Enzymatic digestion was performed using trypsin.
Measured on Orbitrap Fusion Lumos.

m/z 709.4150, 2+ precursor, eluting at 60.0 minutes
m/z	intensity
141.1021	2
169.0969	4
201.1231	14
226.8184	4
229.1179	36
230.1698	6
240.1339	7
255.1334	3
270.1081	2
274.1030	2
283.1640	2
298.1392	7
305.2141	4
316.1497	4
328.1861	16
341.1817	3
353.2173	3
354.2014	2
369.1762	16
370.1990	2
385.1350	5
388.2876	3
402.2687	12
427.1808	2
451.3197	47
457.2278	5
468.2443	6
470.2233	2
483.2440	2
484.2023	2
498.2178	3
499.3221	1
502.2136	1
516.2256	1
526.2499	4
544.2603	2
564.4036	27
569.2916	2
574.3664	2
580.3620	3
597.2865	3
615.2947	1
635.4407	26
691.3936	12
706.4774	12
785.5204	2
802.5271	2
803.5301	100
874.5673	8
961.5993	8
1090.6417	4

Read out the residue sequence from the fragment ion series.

Precursor neutral mass is 1416.815 Da (m/z 709.4150, charge state 2+).

Reading from the C-terminal end, the y series starts at water plus a proton (19.018):
y1 451.3197: +432.3019 = K(+304.21)
y2 564.4036: +113.0839 = L/I
y3 635.4407: +71.0371 = A
y4 706.4774: +71.0367 = A
y5 803.5301: +97.0527 = P
y6 874.5673: +71.0372 = A
y7 961.5993: +87.0320 = S
y8 1090.6417: +129.0424 = E
From the last y ion up to MH+: 327.18 = a gap of unknown composition

Starting from a proton (1.007), the b series reads from the N-terminus:
b2 229.1179: +228.1106 = a gap that could be D + L/I, or E + V, or M + P
b3 328.1861: +99.0682 = V
b4 457.2278: +129.0417 = E
b5 544.2603: +87.0325 = S
b6 615.2947: +71.0344 = A

Putting the steps together: {228.1106}VESAPAALK(tmtpro). This is not a full sequence. Each L may be isoleucine.

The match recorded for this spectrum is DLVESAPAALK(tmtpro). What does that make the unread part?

DL weighs 228.111, for the gap of 228.1106.
The whole peptide comes to 1416.815 Da, against 1416.815 measured.

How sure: 99%
Assigned peaks:
451.3197	y1
564.4036	y2
635.4407	y3
706.4774	y4
803.5301	y5
402.2687	y5^2
874.5673	y6
961.5993	y7
1090.6417	y8
229.1179	b2
328.1861	b3
457.2278	b4
544.2603	b5
615.2947	b6
526.2499	b5-H2O
597.2865	b6-H2O
201.1231	a2
141.1021	int. AP-CO
169.0969	int. AP
240.1339	int. APA
298.1392	int. VES-H2O
316.1497	int. VES
353.2173	int. PAAL
305.2141	intact tag